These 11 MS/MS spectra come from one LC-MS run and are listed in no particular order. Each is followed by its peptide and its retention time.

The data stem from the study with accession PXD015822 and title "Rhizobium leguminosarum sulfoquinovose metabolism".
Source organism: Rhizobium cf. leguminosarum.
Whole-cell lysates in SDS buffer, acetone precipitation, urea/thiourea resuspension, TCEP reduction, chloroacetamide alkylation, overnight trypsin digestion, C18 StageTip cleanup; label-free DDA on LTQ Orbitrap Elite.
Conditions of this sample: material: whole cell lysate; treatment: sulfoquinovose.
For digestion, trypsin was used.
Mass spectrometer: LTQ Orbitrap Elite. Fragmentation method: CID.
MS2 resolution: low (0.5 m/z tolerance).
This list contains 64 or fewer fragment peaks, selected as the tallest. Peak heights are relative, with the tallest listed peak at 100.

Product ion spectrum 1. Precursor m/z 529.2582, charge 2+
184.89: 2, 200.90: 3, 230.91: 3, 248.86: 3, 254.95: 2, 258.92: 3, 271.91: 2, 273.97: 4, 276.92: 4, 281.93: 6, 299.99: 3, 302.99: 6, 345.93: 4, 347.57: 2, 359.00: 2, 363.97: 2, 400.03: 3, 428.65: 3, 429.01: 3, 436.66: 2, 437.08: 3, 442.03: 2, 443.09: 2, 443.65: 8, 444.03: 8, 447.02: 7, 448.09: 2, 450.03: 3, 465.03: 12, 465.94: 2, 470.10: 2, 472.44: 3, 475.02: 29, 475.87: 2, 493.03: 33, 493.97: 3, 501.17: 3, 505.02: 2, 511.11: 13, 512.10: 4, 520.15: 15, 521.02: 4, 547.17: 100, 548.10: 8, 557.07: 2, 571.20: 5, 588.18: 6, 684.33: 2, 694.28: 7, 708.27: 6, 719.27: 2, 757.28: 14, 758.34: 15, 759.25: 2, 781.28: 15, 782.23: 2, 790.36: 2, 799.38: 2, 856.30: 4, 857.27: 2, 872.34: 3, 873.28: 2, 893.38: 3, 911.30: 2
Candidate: EFSFPFRQ (secure)
Fragment matches: b2-H2O at 258.92 | b2 at 276.92 | y2 at 302.99 | b3-H2O at 345.93 | y5 2+ at 347.57 | b3 at 363.97 | y7 2+ at 465.03 | b4-H2O at 493.03 | b4-H2O isotope at 493.97 | b4 at 511.11 | b4 isotope at 512.10 | precursor-H2O 2+ at 520.15 | y4 at 547.17 | y4 isotope at 548.10 | y5 at 694.28 | y6 at 781.28 | y6 isotope at 782.23 | b7-H2O at 893.38
Retention time: 69.3 min

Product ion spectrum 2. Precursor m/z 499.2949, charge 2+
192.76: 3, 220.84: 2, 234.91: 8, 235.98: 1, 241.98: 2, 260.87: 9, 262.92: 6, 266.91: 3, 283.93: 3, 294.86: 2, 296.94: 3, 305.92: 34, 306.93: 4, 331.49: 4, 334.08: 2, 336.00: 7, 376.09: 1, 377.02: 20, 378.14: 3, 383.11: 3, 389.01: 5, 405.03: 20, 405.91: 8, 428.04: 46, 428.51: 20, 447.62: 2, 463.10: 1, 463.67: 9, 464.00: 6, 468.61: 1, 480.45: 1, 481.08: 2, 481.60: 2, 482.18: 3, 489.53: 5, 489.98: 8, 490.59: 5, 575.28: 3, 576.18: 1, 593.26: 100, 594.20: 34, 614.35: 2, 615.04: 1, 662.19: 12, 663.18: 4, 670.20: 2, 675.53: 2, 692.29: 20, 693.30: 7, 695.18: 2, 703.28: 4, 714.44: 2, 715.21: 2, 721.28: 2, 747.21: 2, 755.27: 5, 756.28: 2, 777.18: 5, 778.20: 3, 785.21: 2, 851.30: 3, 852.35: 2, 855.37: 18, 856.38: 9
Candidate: AAYVPLVHK (secure)
Fragment matches: y2 at 283.93 | b3 at 305.92 | a4 at 377.02 | y3 at 383.11 | b4 at 405.03 | y7 2+ at 428.04 | y8 2+ at 463.67 | precursor-H2O 2+ at 489.98 | y5-H2O at 575.28 | y5 at 593.26 | y5 isotope at 594.20 | y6 at 692.29 | y6 isotope at 693.30 | b8 at 851.30 | y7 at 855.37 | y7 isotope at 856.38
Retention time: 29.6 min

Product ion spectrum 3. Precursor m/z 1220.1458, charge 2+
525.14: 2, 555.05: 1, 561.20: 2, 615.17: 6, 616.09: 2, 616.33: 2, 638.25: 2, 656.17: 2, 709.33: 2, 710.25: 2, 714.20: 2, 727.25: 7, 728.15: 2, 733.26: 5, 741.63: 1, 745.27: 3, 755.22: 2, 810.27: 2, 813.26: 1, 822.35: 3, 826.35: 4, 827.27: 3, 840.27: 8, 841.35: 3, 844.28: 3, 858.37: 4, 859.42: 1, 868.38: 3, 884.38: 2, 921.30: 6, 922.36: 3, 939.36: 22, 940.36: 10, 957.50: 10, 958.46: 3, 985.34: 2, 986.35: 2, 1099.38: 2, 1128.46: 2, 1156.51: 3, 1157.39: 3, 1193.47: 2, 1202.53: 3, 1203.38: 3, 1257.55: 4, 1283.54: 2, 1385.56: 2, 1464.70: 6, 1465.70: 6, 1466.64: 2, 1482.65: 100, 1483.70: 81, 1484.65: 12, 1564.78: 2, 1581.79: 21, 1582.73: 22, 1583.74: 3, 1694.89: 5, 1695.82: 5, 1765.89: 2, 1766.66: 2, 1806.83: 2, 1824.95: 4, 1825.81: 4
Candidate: LATETGTAIVPQTGNTGLVGGQTPR (secure)
Fragment matches: y6 at 615.17 | y6 isotope at 616.09 | y7 at 714.20 | b8-H2O at 727.25 | b8-H2O isotope at 728.15 | b8 at 745.27 | b9-H2O at 840.27 | b9 at 858.37 | b9 isotope at 859.42 | y9 at 884.38 | b10-H2O at 939.36 | b10-H2O isotope at 940.36 | b10 at 957.50 | b10 isotope at 958.46 | y10 at 985.34 | y10 isotope at 986.35 | y12 at 1156.51 | y13 at 1257.55 | y15-H2O at 1464.70 | y15-NH3 at 1465.70 | y15-NH3 isotope at 1466.64 | y15 at 1482.65 | y15 isotope at 1483.70 | y16 at 1581.79 | y16 isotope at 1582.73 | y17 at 1694.89 | y17 isotope at 1695.82 | y18 at 1765.89 | b19 at 1824.95 | b19 isotope at 1825.81
Retention time: 61.1 min

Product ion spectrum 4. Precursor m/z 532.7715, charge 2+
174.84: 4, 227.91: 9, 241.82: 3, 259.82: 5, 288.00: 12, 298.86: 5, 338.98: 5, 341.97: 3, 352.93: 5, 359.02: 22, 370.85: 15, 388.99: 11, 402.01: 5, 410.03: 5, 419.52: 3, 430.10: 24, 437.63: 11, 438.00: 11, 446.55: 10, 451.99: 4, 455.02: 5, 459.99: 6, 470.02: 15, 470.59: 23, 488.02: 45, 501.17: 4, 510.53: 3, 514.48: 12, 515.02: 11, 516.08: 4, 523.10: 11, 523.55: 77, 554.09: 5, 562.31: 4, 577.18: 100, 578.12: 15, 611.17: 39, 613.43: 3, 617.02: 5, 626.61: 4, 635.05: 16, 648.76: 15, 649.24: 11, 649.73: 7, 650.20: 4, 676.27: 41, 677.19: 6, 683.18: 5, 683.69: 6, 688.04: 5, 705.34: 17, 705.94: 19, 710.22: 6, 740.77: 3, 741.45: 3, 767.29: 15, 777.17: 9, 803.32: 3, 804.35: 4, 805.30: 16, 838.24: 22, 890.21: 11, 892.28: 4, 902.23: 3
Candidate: DGSEVFAALR (secure)
Fragment matches: y1 at 174.84 | b3-H2O at 241.82 | b3 at 259.82 | y2 at 288.00 | y3-NH3 at 341.97 | y3 at 359.02 | b4 at 388.99 | y4 at 430.10 | y8-H2O 2+ at 437.63 | y8 2+ at 446.55 | b5-H2O at 470.02 | b5 at 488.02 | precursor-H2O 2+ at 523.55 | y5 at 577.18 | y5 isotope at 578.12 | b6-H2O at 617.02 | b6 at 635.05 | y6 at 676.27 | y6 isotope at 677.19 | b7-H2O at 688.04 | b8 at 777.17 | y7 at 805.30 | b9 at 890.21 | y8 at 892.28
Retention time: 63.1 min

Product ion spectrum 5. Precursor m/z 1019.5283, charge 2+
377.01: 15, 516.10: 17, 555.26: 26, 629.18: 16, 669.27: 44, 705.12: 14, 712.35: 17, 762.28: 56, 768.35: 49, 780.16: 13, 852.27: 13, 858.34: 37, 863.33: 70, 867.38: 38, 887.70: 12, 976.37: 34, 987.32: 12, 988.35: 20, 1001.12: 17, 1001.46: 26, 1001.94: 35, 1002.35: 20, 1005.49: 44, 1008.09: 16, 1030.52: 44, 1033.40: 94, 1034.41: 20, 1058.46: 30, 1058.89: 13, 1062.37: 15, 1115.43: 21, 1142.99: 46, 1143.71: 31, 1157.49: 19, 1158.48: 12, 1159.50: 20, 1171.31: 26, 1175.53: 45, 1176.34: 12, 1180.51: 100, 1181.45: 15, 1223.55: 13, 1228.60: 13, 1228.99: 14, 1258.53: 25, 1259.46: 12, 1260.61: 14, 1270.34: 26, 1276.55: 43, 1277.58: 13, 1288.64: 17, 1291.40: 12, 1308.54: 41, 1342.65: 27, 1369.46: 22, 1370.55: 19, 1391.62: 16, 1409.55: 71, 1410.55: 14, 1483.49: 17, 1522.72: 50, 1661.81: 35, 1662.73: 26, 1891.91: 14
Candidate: SPAFILTQFGLTGDNVTEK (secure)
Fragment matches: y3 at 377.01 | b5 at 516.10 | b6 at 629.18 | y6 or y13 2+ at 705.12 | b7-H2O at 712.35 | y7 at 762.28 | b8 at 858.34 | y8 at 863.33 | y9 at 976.37 | b9-NH3 at 988.35 | b9 at 1005.49 | y10 at 1033.40 | y10 isotope at 1034.41 | b10 at 1062.37 | b11-H2O at 1157.49 | b11 at 1175.53 | b11 isotope at 1176.34 | y11 at 1180.51 | y11 isotope at 1181.45 | b12-H2O at 1258.53 | b12-H2O isotope at 1259.46 | b12 at 1276.55 | b12 isotope at 1277.58 | y12 at 1308.54 | y13-H2O at 1391.62 | y13 at 1409.55 | y13 isotope at 1410.55 | y14 at 1522.72 | b16 at 1661.81 | b16 isotope at 1662.73 | b18 at 1891.91
Retention time: 97.4 min

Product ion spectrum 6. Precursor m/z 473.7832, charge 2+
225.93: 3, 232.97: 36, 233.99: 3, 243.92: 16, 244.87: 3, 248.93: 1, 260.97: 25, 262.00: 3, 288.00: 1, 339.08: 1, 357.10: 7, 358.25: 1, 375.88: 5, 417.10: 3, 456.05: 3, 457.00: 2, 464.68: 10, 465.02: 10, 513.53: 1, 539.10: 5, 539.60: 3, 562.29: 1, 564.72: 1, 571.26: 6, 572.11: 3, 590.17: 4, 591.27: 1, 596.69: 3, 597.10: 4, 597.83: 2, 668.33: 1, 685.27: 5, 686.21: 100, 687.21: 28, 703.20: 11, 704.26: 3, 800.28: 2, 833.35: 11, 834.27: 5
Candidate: LFDTLLPK (secure)
Fragment matches: y2-H2O at 225.93 | a2 at 232.97 | y2 at 243.92 | b2 at 260.97 | y3 at 357.10 | y3 isotope at 358.25 | b3 at 375.88 | y7 2+ at 417.10 | precursor-H2O 2+ at 464.68 | y5 at 571.26 | b5 at 590.17 | b5 isotope at 591.27 | b6-H2O at 685.27 | y6 at 686.21 | y6 isotope at 687.21 | b6 at 703.20 | b6 isotope at 704.26 | b7 at 800.28 | y7 at 833.35 | y7 isotope at 834.27
Retention time: 74.0 min

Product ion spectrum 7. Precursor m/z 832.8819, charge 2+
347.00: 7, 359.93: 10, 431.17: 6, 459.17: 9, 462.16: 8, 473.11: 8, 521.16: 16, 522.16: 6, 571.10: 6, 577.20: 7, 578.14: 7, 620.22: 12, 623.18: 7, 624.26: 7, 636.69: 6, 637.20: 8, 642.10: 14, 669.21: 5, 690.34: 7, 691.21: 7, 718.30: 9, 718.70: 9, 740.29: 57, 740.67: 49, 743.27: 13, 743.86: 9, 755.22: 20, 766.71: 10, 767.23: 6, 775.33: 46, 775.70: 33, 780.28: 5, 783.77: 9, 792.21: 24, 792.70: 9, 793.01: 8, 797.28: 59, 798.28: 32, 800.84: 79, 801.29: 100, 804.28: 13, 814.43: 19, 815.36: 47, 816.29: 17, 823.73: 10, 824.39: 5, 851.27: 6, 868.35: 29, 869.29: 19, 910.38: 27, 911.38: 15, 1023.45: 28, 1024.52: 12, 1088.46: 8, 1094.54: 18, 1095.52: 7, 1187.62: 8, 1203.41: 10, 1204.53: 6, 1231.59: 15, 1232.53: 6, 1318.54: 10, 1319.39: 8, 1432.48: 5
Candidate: DNGM[Oxidation]HALIGYDDLSK (secure)
Fragment matches: y4 at 462.16 | b5 at 571.10 | y5 at 577.20 | b6 at 642.10 | y13 2+ at 718.30 | y6 at 740.29 | b7 at 755.22 | y14 2+ at 775.33 | y7-NH3 at 780.28 | y7 at 797.28 | y7 isotope at 798.28 | precursor-H2O 2+ at 823.73 | b8-NH3 at 851.27 | b8 at 868.35 | b8 isotope at 869.29 | y8 at 910.38 | y8 isotope at 911.38 | y9 at 1023.45 | y9 isotope at 1024.52 | b10 at 1088.46 | y10 at 1094.54 | y10 isotope at 1095.52 | b11 at 1203.41 | b11 isotope at 1204.53 | y11 at 1231.59 | y11 isotope at 1232.53 | b12 at 1318.54 | b12 isotope at 1319.39
Retention time: 48.6 min

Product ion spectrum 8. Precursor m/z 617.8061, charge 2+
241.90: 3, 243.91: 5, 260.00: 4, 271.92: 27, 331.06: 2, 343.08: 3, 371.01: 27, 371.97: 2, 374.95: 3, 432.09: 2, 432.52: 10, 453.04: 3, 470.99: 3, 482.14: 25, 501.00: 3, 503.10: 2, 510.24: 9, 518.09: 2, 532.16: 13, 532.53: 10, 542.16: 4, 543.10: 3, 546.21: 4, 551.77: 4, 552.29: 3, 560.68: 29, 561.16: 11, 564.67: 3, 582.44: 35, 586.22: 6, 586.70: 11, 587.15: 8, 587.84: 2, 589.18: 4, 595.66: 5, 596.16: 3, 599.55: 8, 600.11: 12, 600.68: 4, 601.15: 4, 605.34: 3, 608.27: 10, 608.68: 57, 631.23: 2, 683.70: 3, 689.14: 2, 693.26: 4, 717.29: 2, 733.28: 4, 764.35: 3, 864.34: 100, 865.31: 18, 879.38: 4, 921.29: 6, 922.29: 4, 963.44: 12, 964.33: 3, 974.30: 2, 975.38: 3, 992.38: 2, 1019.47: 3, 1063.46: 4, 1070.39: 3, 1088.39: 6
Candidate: DGVVPYTAQER (secure)
Fragment matches: b3 at 271.92 | a4 at 343.08 | b4 at 371.01 | b4 isotope at 371.97 | y3 at 432.09 | y8 2+ at 482.14 | y4 at 503.10 | y9 2+ at 532.16 | y10 2+ at 560.68 | y5-H2O at 586.22 | y5-NH3 at 587.15 | precursor-H2O 2+ at 608.68 | b6 at 631.23 | y7 at 864.34 | y7 isotope at 865.31 | y8 at 963.44 | y8 isotope at 964.33
Retention time: 36.1 min

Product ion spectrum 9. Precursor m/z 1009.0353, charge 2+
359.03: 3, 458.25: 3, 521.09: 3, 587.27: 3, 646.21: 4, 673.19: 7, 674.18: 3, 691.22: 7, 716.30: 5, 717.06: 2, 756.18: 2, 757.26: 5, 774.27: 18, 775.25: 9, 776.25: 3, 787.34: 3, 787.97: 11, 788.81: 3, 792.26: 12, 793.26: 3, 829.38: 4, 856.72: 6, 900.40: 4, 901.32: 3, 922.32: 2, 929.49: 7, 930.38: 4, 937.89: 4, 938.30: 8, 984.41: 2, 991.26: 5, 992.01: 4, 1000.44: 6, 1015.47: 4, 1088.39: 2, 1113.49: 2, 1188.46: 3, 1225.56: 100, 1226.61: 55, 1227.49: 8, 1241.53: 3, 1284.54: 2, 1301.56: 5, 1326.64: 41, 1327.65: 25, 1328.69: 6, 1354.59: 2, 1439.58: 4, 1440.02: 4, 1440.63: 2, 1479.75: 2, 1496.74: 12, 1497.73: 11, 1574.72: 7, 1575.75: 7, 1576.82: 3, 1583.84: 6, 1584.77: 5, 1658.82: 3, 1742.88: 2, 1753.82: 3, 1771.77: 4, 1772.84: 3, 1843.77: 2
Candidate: AAYQSGLTPLDAIEEVIAR (secure)
Fragment matches: y3 at 359.03 | y4 at 458.25 | b5 at 521.09 | y5 at 587.27 | b7-H2O at 673.19 | b7 at 691.22 | y6 at 716.30 | b8-H2O at 774.27 | b8 at 792.26 | b8 isotope at 793.26 | y7 at 829.38 | y8 at 900.40 | y17 2+ at 937.89 | b10-H2O at 984.41 | y9 at 1015.47 | b12 at 1188.46 | y11 at 1225.56 | y11 isotope at 1226.61 | b13-NH3 at 1284.54 | b13 at 1301.56 | y12 at 1326.64 | y12 isotope at 1327.65 | y14-NH3 at 1479.75 | y14 at 1496.74 | y14 isotope at 1497.73 | y15 at 1583.84 | y15 isotope at 1584.77 | b16 at 1658.82 | b17-H2O at 1753.82 | b17 at 1771.77 | b17 isotope at 1772.84
Retention time: 112.0 min

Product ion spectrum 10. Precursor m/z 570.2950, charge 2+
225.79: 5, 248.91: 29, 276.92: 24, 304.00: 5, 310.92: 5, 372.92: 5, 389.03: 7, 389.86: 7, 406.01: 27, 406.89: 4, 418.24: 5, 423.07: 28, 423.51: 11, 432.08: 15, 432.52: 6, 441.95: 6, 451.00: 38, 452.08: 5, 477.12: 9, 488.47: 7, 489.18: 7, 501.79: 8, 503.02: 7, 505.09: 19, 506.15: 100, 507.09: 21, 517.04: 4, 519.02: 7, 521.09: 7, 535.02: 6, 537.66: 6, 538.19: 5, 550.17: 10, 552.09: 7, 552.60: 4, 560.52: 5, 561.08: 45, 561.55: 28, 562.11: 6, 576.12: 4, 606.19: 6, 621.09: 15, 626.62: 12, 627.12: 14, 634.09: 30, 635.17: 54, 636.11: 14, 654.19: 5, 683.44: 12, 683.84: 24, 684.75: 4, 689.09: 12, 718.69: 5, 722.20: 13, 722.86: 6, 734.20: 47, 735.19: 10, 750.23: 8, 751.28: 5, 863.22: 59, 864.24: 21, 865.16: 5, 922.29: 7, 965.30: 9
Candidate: YLEVEPPHR (probable)
Fragment matches: a2 at 248.91 | b2 at 276.92 | b3 at 406.01 | b3 isotope at 406.89 | y7-H2O 2+ at 423.07 | y7 2+ at 432.08 | a4 at 477.12 | b4 at 505.09 | y4 at 506.15 | y4 isotope at 507.09 | precursor-H2O 2+ at 561.08 | b5 at 634.09 | y5 at 635.17 | y5 isotope at 636.11 | y6 at 734.20 | y6 isotope at 735.19 | y7 at 863.22 | y7 isotope at 864.24 | b8 at 965.30
Retention time: 29.2 min

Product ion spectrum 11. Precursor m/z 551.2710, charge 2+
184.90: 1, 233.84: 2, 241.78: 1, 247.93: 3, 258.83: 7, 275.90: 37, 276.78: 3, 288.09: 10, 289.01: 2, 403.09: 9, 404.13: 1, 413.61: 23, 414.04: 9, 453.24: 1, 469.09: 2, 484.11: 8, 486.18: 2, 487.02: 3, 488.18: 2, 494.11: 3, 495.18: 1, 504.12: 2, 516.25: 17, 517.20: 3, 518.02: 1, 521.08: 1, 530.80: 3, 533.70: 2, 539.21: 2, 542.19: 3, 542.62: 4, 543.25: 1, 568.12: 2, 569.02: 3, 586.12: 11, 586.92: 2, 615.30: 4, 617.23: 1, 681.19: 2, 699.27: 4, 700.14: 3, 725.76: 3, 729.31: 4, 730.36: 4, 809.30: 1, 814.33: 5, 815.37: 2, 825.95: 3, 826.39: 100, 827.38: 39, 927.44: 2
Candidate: DC[Carbamidomethyl]PNVIDIR (secure)
Fragment matches: a2 at 247.93 | b2 at 275.90 | y2 at 288.09 | y3 at 403.09 | y3 isotope at 404.13 | y7 2+ at 413.61 | b4 at 487.02 | y4 at 516.25 | y4 isotope at 517.20 | precursor-H2O 2+ at 542.19 | b5-H2O at 568.12 | b5-NH3 at 569.02 | b5 at 586.12 | b5 isotope at 586.92 | y5 at 615.30 | b6 at 699.27 | y6 at 729.31 | b7 at 814.33 | b7 isotope at 815.37 | y7 at 826.39 | y7 isotope at 827.38
Retention time: 48.8 min